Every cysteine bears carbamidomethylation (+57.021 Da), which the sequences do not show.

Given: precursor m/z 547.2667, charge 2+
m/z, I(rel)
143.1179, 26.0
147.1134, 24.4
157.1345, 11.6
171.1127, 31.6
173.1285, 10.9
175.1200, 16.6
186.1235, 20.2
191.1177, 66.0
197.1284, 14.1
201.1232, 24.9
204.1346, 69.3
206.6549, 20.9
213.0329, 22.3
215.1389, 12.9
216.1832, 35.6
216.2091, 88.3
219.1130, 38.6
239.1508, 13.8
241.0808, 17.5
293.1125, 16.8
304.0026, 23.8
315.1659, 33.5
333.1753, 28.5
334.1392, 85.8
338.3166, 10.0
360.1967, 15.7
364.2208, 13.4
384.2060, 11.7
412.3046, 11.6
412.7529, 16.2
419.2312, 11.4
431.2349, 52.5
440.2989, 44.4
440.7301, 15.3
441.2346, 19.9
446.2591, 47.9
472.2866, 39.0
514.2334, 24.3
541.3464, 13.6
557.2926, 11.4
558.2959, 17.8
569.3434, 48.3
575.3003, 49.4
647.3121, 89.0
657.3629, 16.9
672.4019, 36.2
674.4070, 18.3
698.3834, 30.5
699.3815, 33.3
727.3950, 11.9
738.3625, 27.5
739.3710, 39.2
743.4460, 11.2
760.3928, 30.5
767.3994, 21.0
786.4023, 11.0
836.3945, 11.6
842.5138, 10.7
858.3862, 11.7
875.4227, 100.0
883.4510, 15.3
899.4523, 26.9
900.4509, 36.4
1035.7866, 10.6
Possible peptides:
* FADLTDAANR | 0.99
Elemental formula: C46H72N14O17
Explained intensity: 28%
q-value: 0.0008
Measured neutral mass: 1092.519 Da
Peaks accounted for: 875.4227 y8 | 647.3121 y6 | 334.1392 b3 | 191.1177 a2 | 431.2349 y4 | 219.1130 b2 | 760.3928 y7 | 175.1200 y1 | 360.1967 y3 | 858.3862 y8-NH3

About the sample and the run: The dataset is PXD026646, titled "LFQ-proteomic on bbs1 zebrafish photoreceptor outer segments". Source organism: Danio rerio. Recorded for this sample: material: photoreceptor outer segments (retina); genotype: bbs1 knockout; time: adult, 5 months; extract: sucrose gradient enriched outer segments. Enzymatic digestion was performed using trypsin. Instrument = Q Exactive HF; fragmentation = HCD.